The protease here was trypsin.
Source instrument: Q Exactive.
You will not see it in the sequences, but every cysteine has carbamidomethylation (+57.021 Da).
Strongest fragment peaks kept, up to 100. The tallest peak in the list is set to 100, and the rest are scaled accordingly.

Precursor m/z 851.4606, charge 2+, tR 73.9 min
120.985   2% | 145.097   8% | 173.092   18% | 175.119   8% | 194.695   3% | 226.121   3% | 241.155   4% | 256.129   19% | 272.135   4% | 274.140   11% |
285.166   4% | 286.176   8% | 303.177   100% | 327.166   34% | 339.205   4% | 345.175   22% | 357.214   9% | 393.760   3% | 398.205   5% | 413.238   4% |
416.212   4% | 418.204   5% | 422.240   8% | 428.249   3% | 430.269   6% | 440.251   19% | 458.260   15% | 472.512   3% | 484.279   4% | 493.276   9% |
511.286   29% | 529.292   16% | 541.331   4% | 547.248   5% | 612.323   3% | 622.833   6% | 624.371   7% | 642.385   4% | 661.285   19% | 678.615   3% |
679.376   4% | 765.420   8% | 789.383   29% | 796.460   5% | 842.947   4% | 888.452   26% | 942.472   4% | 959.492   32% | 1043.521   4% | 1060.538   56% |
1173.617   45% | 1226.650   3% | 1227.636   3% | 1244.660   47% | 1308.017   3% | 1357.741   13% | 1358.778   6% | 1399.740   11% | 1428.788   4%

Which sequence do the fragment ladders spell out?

Neutral precursor mass: 1700.907 Da, from m/z 851.4606 at charge 2+.

The y ladder begins at 19.018 (water plus a proton) and is read from the C-terminus:
y1 175.119: +156.101 = R
y2 303.177: +128.058 = Q
y3 418.204: +115.027 = D
y4 547.248: +129.044 = E
y5 661.285: +114.037 = N
y6 789.383: +128.098 = K
y7 888.452: +99.069 = V
y8 959.492: +71.040 = A
y9 1060.538: +101.046 = T
y10 1173.617: +113.079 = L/I
y11 1244.660: +71.043 = A
y12 1357.741: +113.081 = L/I
y13 1428.788: +71.047 = A
Last y -> MH+ (whole peptide): 273.13 = a gap that fits C(+57.02) + L/I, or S + W (order open)

Reading the b ions from the N-terminus, with a proton (1.007) as the start:
b2 173.092: +172.085 = a gap that fits A + T (order open)
b3 274.140: +101.048 = T
b4 345.175: +71.035 = A
b5 458.260: +113.085 = L/I
b6 529.292: +71.032 = A
b7 642.385: +113.093 = L/I
b? 1399.740: +757.355 = an open gap
How far from the last b ion to MH+ minus water? 284.16 = a gap that fits Q + R (order open)

From these steps alone: [gap 172.085]TALALTAVKNEDQR. Each L may be isoleucine.

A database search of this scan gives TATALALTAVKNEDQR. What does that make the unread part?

TA accounts for the 172.085 gap (calc. 172.085).
The peptide's calculated mass is 1700.906 Da.

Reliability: confident
Ions assigned: y2 303.177, y9 1060.538, y11 1244.660, y10 1173.617, b4-H2O 327.166, y8 959.492, y6 789.383, b6-H2O 511.286, y7 888.452, b4 345.175, y5 661.285, b5-H2O 440.251, b3-H2O 256.129, b2 173.092, b6 529.292, b5 458.260, y12 1357.741, b3 274.140, b14 1399.740, int. ATAL 357.214, a2 145.097, y1 175.119, int. TAL 286.176, y14++ 765.420, b7-H2O 624.371, a5 430.269, y11++ 622.833, b9-H2O 796.460, y3 418.204, y4 547.248, y8-NH3 942.472, y2-H2O 285.166, parent-NH3++ 842.947, y12++ 679.376, b7 642.385, y13 1428.788, y9-NH3 1043.521, y11-NH3 1227.636, y11-H2O 1226.650